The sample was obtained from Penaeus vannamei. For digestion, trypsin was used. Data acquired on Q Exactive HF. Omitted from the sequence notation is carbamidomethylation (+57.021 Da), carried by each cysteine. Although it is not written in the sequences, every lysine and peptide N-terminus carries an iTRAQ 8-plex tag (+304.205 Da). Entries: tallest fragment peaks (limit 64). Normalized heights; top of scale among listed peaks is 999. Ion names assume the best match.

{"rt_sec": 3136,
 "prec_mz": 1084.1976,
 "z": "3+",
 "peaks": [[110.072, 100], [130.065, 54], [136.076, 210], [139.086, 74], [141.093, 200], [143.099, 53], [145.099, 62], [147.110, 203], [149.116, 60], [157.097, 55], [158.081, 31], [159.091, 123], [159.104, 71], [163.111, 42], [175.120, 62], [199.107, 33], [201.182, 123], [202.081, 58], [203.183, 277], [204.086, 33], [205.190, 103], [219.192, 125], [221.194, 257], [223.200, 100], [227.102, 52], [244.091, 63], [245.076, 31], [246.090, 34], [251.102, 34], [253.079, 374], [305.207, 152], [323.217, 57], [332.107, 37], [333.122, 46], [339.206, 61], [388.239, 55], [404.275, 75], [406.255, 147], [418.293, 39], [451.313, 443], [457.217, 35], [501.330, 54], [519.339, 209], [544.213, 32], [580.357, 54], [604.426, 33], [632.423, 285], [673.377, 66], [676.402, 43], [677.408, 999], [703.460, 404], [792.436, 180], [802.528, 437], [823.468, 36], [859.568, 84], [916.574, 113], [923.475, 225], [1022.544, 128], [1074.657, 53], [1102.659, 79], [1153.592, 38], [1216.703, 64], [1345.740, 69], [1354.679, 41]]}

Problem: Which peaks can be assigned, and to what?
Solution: y1 +K = 451.31; y2 +E = 580.36; y3 +P = 677.41; y3^2+ = 339.21; y4 +D = 792.44; y5 +M = 923.48; y6 +V = 1022.54; y7 +M = 1153.59; y9 +SN = 1354.68; b1 +T = 406.26; b2 +I = 519.34; b3 +L = 632.42; b4 +A = 703.46; b5 +V = 802.53; b6 +G = 859.57; b7 +G = 916.57; b8 +W = 1102.66; b9 +N = 1216.70; b10 +E = 1345.74; b2-H2O = 501.33; a3 = 604.43; a8 = 1074.66; internal VG = 157.10; internal PE-CO = 199.11; internal SN = 202.08; internal PE = 227.10; internal NE = 244.09; internal ED = 245.08; internal NM = 246.09; internal YS = 251.10; internal SED = 332.11; internal SNM = 333.12; imm(Y) = 136.08; imm(W) = 159.09

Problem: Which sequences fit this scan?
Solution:
#1 TILAVGGWNEGSEDYSNMVMDPEK [almost certain, 99%]

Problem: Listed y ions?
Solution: y1, y2, y3, y4, y5, y6, y7 and y9.

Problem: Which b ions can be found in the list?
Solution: b1, b2, b3, b4, b5, b6, b7, b8, b9 and b10.